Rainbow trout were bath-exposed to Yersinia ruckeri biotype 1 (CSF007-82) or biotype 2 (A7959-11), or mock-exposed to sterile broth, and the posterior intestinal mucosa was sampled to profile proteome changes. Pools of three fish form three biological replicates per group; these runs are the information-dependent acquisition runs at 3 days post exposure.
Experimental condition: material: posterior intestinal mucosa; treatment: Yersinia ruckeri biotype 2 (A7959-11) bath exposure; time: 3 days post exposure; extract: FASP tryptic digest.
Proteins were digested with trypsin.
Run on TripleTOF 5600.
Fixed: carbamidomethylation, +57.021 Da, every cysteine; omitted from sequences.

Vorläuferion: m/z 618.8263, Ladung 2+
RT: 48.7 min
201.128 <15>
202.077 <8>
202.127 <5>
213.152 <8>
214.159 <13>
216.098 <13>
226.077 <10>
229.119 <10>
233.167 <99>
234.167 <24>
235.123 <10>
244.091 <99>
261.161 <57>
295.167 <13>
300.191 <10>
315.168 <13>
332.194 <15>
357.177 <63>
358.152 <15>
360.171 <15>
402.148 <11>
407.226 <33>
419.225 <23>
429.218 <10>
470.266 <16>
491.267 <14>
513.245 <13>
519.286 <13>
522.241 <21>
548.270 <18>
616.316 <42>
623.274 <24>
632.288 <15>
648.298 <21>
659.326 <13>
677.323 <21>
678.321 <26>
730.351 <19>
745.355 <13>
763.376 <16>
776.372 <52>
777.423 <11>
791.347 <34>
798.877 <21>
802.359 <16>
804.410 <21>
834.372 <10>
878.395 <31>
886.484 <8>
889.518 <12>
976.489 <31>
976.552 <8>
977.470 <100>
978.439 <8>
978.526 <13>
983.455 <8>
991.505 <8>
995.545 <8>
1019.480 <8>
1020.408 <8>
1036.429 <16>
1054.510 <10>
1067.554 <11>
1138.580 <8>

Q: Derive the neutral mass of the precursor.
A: 1235.638 Da, which is the difference m/z − 1.00728 multiplied by 2.

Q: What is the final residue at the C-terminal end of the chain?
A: Lysine, written K.

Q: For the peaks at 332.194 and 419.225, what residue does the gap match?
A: Taking the difference yields 87.031, in agreement with serine (S), residue mass 87.032.

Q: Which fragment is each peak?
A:
332.19  y3
419.23  y4
548.27  y5
677.32  y6
776.37  y7
976.49  y9
261.16  b2
315.17  y3-NH3
233.17  a2
300.19  internal-SIV

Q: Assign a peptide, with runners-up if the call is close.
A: FLSIVEESNAK (firm)

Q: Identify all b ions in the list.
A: b2.

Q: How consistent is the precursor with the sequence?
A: Error -1.4 ppm vs. calculated m/z 618.8272.

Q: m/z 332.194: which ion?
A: That peak, m/z 332.194, is y3: the last 3 residues (NAK), charge 1+.

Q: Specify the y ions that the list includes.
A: y3, y4, y5, y6, y7 and y9.